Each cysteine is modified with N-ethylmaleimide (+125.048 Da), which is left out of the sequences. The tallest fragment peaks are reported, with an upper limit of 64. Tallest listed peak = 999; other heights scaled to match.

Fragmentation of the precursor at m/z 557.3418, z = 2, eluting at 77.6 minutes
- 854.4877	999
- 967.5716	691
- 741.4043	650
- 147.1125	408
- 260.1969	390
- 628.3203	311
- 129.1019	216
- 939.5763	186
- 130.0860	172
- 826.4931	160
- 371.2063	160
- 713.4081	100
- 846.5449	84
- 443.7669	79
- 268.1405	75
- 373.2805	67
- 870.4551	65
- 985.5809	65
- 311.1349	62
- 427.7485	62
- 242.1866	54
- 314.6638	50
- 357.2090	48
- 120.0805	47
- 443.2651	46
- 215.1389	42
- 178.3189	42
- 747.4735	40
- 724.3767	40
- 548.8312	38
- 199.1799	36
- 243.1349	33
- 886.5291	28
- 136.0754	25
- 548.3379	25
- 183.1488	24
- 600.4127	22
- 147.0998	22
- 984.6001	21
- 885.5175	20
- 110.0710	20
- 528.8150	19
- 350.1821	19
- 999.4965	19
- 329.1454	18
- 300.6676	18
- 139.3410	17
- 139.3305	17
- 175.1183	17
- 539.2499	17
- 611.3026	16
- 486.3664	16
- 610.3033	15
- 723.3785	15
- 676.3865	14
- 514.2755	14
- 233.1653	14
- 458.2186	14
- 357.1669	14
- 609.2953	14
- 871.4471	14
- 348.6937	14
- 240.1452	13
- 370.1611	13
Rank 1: (pyro)-QRVFNLLLK
Conf.: secure, 99%
Alternative assignments: none
Calculated monoisotopic mass: 1112.6706 Da; Precursor error: -1.4 ppm; Backbone bonds with an ion: 7 of 8
Peaks accounted for: 120.0805: Imm-F | 129.1019: y_1-H2O | 130.0860: y_1-NH3 | 147.1125: y_1 | 240.1452: a_2 | 242.1866: y_2-H2O | 260.1969: y_2 | 268.1405: b_2 | 314.6638: b_5++ | 350.1821: b_3-NH3 | 371.2063: b_6++ | 373.2805: y_3 | 427.7485: b_7++ | 486.3664: y_4 | 514.2755: b_4 | 548.3379: parent-H2O++ | 548.8312: parent-NH3++ | 600.4127: y_5 | 628.3203: b_5 | 713.4081: a_6 | 724.3767: b_6-NH3 | 741.4043: b_6 | 747.4735: y_6 | 826.4931: a_7 | 846.5449: y_7 | 854.4877: b_7 | 939.5763: a_8 | 967.5716: b_8

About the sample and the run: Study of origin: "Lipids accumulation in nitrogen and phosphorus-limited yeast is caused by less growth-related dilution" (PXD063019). The study's record names Yarrowia lipolytica and Rhodotorula toruloides. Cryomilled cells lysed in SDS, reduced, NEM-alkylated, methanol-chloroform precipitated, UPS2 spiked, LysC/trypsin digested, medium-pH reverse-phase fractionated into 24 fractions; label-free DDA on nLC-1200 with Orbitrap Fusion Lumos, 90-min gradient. Conditions of this sample: strain: IFO0880; material: cells; method: label-free data-dependent acquisition, Orbitrap Fusion Lumos. Enzyme used for proteolysis: trypsin. Fragmentation method: HCD.